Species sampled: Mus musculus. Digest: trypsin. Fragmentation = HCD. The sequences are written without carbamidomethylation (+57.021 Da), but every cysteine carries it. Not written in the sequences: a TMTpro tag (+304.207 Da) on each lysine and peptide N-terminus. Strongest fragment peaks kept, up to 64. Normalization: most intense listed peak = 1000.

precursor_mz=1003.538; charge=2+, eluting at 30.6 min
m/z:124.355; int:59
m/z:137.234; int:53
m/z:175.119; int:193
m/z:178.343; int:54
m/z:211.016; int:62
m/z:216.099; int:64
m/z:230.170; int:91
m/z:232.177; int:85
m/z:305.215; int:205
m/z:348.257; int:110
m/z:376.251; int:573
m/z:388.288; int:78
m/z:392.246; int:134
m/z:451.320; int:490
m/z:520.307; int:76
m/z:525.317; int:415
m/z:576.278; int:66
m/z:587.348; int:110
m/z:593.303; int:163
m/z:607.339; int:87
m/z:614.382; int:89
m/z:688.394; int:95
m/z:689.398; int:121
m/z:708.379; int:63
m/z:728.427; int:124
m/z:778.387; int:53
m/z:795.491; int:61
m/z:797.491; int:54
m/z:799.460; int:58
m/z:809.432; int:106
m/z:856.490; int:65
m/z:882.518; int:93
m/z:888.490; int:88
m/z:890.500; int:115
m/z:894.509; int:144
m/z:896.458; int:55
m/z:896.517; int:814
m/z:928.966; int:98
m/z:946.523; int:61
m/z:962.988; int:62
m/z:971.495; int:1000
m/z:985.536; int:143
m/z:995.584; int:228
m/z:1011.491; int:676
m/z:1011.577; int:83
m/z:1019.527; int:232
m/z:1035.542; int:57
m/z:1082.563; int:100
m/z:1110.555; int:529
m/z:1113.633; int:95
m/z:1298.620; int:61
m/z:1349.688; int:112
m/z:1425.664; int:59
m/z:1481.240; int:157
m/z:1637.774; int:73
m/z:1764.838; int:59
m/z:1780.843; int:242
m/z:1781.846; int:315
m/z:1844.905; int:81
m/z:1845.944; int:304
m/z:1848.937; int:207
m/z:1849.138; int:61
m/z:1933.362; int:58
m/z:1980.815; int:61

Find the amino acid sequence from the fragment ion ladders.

The precursor's neutral mass is 2005.061 Da, given m/z 1003.538 and charge 2+.

Start at 19.018 (water plus a proton) and follow the y series from the C-terminus:
y1 451.320: +432.302 = K(+304.21)
y2 614.382: +163.062 = Y
y3 728.427: +114.045 = N
y4 799.460: +71.033 = A
y5 896.517: +97.057 = P
y6 995.584: +99.067 = V
Interval from the last y ion to the full peptide (MH+): 1010.48 = an unassigned stretch

b ladder, read from the N-terminal end, beginning with a proton (1.007):
b1 392.246: +391.239 = S with the terminal +304.21
b2 520.307: +128.061 = Q
b3 607.339: +87.032 = S
b4 708.379: +101.040 = T
b5 809.432: +101.053 = T
b6 896.458: +87.026 = S
b7 1011.491: +115.033 = D
b8 1110.555: +99.064 = V

Peptide matched to the spectrum: SQSTTSDVPANYK, computed mass 2005.061 Da.

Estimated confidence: 99%
Annotated peaks: 305.215 [intact tag], 392.246 [b1], 451.320 [y1], 520.307 [b2], 607.339 [b3], 614.382 [y2], 708.379 [b4], 728.427 [y3], 799.460 [y4], 809.432 [b5], 896.458 [b6], 896.517 [y5], 995.584 [y6], 1011.491 [b7], 1082.563 [a8], 1110.555 [b8]